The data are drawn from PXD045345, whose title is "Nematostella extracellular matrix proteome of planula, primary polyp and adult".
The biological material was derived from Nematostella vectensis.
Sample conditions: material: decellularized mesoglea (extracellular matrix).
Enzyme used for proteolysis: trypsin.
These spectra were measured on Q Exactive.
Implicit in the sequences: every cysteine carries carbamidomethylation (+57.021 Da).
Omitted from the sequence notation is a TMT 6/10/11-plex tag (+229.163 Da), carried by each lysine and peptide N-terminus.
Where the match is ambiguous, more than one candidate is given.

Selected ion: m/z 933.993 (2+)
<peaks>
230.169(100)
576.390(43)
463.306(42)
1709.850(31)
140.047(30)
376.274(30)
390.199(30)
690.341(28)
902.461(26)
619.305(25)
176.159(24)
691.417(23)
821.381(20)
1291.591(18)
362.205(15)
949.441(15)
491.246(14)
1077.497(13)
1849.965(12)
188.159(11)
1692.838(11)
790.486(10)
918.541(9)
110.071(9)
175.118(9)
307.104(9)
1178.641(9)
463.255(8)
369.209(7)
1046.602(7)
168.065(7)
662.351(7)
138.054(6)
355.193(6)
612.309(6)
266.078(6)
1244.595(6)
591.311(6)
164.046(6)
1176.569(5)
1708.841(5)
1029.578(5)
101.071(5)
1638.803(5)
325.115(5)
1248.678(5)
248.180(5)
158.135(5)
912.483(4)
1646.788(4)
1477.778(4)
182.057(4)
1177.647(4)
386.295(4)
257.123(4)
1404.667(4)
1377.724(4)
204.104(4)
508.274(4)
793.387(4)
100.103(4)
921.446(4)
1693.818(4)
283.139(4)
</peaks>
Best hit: CTQAMQQVDISK
Certainty: 99%
Modifications: only the fixed ones
Elemental formula: C72[13C]8H137N19[15N]2O25S2
Monoisotopic mass: 1865.9745 Da
Matched intensity: 63%
Bonds covered: 11 of 11
Order taken from the database: none
Marked peaks: 101.071 is imm Q, 230.169 is whole tag, 257.123 is int(QQ), 362.205 is a1, 376.274 is y1, 390.199 is b1, 463.255 is a2, 463.306 is y2, 491.246 is b2, 576.390 is y3, 591.311 is a3, 619.305 is b3, 662.351 is a4, 690.341 is b4, 691.417 is y4, 790.486 is y5, 793.387 is a5, 821.381 is b5, 918.541 is y6, 921.446 is a6, 949.441 is b6, 1029.578 is y7-NH3, 1046.602 is y7, 1077.497 is b7, 1176.569 is b8, 1177.647 is y8, 1248.678 is y9, 1291.591 is b9, 1404.667 is b10, 1477.778 is y11